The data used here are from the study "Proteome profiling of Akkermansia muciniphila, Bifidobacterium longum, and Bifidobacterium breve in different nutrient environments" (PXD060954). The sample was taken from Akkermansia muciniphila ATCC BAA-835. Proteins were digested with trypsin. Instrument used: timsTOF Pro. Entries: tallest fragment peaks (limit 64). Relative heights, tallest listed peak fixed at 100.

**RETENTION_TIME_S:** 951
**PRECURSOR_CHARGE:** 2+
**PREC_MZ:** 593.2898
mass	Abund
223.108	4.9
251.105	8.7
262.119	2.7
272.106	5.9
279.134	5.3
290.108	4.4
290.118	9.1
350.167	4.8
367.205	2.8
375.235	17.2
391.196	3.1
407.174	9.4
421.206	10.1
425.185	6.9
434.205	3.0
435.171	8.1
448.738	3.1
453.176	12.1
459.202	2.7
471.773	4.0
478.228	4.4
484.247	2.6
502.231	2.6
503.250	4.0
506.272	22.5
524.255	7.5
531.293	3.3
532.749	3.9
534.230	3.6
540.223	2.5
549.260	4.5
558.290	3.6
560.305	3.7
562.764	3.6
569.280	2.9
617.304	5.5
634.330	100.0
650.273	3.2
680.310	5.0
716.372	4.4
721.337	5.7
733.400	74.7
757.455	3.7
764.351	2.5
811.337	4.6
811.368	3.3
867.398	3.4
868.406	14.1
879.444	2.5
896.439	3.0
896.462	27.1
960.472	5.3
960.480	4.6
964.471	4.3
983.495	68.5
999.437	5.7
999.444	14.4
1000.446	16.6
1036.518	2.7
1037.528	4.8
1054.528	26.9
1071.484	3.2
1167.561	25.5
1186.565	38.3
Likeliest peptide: MASYVQMSIR
Confidence: 99%
Modified residues: none
Chemical formula: C50H84N14O15S2
Calculated monoisotopic mass: 1184.5682 Da
Intensity explained: 64%
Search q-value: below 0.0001
Protein match: Elongation factor P (efp, B2UQH2)
Location: 35-44
Species: Akkermansia muciniphila
Observed mass: 1184.565 Da
Residues the ladder does not order: S8-R10
Annotated peaks: a3 at 262.119, b3-H2O at 272.106, b3 at 290.118, y6++ at 367.205, y3 at 375.235, int YVQ at 391.196, int ASYV at 421.206, a4 at 425.185, b4-H2O at 435.171, y7++ at 448.738, b4 at 453.176, int SYVQ at 478.228, y4 at 506.272, b5-H2O at 534.230, y5-NH3 at 617.304, y5 at 634.330, b6 at 680.310, y6-NH3 at 716.372, y6 at 733.400, b7 at 811.337, y7-NH3 at 879.444, y7 at 896.462, y8 at 983.495, y9-H2O at 1036.518, y9-NH3 at 1037.528, y9 at 1054.528